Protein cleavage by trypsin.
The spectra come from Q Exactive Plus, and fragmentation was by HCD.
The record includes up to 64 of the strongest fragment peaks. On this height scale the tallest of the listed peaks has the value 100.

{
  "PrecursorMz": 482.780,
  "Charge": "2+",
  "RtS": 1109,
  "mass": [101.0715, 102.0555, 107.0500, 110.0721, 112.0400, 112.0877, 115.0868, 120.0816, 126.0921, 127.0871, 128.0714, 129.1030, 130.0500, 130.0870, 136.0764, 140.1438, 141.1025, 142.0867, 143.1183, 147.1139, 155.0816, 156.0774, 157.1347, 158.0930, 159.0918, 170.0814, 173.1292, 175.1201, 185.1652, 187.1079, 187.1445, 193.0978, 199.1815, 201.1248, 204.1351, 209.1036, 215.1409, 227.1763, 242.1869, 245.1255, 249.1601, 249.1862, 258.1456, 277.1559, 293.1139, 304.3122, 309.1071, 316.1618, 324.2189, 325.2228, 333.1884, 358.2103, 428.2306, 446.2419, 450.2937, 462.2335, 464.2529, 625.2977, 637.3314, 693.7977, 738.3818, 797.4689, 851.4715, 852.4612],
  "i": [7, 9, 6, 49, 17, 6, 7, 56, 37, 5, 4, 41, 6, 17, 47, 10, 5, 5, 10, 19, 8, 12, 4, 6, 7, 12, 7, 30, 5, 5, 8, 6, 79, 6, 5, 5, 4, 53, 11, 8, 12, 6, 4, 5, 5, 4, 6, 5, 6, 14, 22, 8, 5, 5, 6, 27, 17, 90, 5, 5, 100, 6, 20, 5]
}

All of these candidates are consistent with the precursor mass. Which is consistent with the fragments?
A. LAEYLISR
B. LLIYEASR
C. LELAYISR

Option B. A count of matched b and y ions gives 2 for A, 7 for B and 2 for C.

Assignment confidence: 0.99
Peaks accounted for:
175.1201 → y1+
333.1884 → y3+
462.2335 → y4+
625.2977 → y5+
738.3818 → y6+
851.4715 → y7+
227.1763 → b2+
158.0930 → y1-NH3+
245.1255 → y2-NH3+
316.1618 → y3-NH3+
199.1815 → a2+
249.1601 → int(IY-CO)
277.1559 → int(IY)
293.1139 → int(YE)
102.0555 → Imm-E
112.0877 → Imm-R-NH3
136.0764 → Imm-Y
852.4612 → y7+ 13C